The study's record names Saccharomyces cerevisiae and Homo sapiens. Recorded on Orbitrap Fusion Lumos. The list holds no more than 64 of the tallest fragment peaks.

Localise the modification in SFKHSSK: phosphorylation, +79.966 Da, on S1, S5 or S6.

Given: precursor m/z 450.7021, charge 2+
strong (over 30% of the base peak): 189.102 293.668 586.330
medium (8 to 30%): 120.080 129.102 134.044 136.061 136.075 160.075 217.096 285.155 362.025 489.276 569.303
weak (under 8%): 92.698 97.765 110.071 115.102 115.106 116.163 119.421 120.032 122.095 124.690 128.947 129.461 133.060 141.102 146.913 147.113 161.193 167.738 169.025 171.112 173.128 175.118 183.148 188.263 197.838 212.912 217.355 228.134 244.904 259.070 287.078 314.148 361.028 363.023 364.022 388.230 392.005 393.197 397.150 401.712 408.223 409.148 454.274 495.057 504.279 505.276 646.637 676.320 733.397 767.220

The ions y5 2+ at 293.668, y5 at 586.330 and y6 at 733.397 fit S1 and not S5. y5 2+ at 293.668, y5 at 586.330 and y6 at 733.397 will fit S1 but will not fit S6. S1 bears the modification, and the peptide is S(ph)FKHSSK.

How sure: 95%
Matched peaks:
110.071  H immonium
120.080  F immonium
129.102  y1-H2O
147.113  y1
217.096  b2-H3PO4
285.155  b5-H3PO4 2+
287.078  a2
293.668  y5 2+
401.712  parent-H3PO4 2+
569.303  b5-H3PO4
586.330  y5
733.397  y6